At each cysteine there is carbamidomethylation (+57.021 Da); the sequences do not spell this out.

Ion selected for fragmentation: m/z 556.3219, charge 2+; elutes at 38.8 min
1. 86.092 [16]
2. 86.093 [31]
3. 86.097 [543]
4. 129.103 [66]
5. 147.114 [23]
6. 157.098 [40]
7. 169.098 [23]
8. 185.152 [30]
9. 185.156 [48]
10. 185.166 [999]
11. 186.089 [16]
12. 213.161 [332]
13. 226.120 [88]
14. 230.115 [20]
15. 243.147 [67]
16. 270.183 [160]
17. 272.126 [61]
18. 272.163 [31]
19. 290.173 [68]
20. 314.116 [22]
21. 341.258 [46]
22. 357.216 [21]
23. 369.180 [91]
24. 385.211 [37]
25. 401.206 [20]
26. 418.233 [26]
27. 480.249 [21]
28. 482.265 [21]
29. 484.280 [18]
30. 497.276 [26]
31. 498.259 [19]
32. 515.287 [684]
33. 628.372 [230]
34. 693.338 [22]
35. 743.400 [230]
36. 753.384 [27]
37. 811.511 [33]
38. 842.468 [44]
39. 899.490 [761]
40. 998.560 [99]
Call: IVGVDLPQE(+14.02)K
Confidence in the match: highly likely
Molecular formula: C50H86N12O16
Error: +0.7 ppm
Explained intensity: 91%
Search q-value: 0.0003
Protein match: Small ribosomal subunit protein uS13 (rpsM, A0A2M8TIW9)
Protein's organism: Prevotella intermedia
Ions assigned: 86.10 = imm. L/I | 129.10 = y1-H2O+ | 147.11 = y1+ | 157.10 = VG internal | 185.17 = a2+ | 213.16 = b2+ | 226.12 = PQ internal | 270.18 = b3+ | 272.13 = QE(+14.02) internal | 272.16 = y2-H2O+ | 290.17 = y2+ | 369.18 = PQE(+14.02) internal | 385.21 = GVDL internal | 401.21 = y3-NH3+ | 418.23 = y3+ | 482.27 = LPQE(+14.02) internal | 484.28 = b5+ | 497.28 = y4-H2O+ | 498.26 = y4-NH3+ | 515.29 = y4+ | 628.37 = y5+ | 743.40 = y6+ | 842.47 = y7+ | 899.49 = y8+ | 998.56 = y9+

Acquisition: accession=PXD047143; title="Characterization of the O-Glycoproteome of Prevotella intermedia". Biological source: Prevotella intermedia ATCC 25611 = DSM 20706. Experimental condition: strain: ATCC 25611. Cleavage enzyme: trypsin. For these measurements the instrument was Orbitrap Fusion Lumos.